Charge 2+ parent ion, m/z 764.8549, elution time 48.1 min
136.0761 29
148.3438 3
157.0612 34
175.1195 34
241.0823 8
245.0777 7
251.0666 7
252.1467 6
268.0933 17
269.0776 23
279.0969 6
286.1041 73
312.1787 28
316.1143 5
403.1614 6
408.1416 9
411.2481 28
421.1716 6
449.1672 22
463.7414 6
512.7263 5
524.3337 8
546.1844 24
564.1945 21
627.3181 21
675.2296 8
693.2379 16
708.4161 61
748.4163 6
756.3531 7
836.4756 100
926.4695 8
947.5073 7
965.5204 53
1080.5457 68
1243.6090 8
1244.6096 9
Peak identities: {"y1 +R": 175.1195, "y2 +H": 312.1787, "y3 +V": 411.2481, "y4 +I": 524.3337, "y6 +PS": 708.4161, "y8 +AG": 836.4756, "y9 +E": 965.5204, "y10 +D": 1080.5457, "y11 +Y": 1243.6090, "b1 +(+27.99)-Q": 157.0612, "b2 +E": 286.1041, "b3 +Y": 449.1672, "b4 +D": 564.1945, "b5 +E": 693.2379, "y7-17": 748.4163, "y9-18": 947.5073, "b2-18": 268.0933, "b2-17": 269.0776, "b4-18": 546.1844, "b5-18": 675.2296, "a3": 421.1716, "DE internal": 245.0777, "YD internal": 279.0969, "DEA internal": 316.1143, "EYD internal": 408.1416, "imm. Y": 136.0761, "y11+i": 1244.6096}
Shortlist:
1. (+27.99)-QEYDEAGPSIVHR (90%)
Formula: C65H97N19O24; Calculated monoisotopic mass: 1527.6954 Da; Bonds covered: 10 of 12; Neutral mass: 1527.695 Da

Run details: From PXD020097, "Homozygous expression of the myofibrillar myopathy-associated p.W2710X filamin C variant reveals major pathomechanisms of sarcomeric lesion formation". Species: Mus musculus. The sample: material: soleus muscle fiber sarcoplasm, laser-microdissected; extract: tryptic digest. Digested with trypsin. MS used: Q Exactive.